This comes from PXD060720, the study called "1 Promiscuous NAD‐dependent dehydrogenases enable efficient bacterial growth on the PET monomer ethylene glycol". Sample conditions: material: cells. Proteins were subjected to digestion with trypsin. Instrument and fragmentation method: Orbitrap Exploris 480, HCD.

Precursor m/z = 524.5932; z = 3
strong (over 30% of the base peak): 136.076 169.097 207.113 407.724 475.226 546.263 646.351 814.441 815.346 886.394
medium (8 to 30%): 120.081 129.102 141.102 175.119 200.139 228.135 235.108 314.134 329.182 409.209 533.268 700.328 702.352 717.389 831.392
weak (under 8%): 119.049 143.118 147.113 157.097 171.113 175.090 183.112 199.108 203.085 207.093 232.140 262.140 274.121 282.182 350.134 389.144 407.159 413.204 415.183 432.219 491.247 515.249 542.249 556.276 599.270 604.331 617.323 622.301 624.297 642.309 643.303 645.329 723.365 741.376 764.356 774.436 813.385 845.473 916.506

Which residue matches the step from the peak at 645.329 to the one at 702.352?
The two peaks differ by 57.023; this matches glycine (G), residue mass 57.021.

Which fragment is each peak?
546.263 = y5 | 475.226 = y4 | 702.352 = y7 | 200.139 = a2 | 228.135 = b2 | 314.134 = int PTD | 831.392 = y8 | 175.119 = y1 | 409.209 = b4-NH3 | 329.182 = b3 | 413.204 = int PTDV | 645.329 = y6 | 622.301 = y12²⁺ | 723.365 = b7-H2O | 599.270 = int PTDVEG | 741.376 = b7 | 415.183 = int TPTD | 542.249 = int PTDVE | 642.309 = b6 | 624.297 = b6-H2O | 813.385 = y8-H2O

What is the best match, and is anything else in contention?
NLTPTDVEGVAGNER, probability 0.99
Looks chimeric with: YADGSFFDK (2+), giving 147.113 = y1 | 235.108 = b2 | 262.140 = y2 | 350.134 = b3 | 407.159 = b4 | 556.276 = y4 | 643.303 = y5 | 700.328 = y6 | 886.394 = y8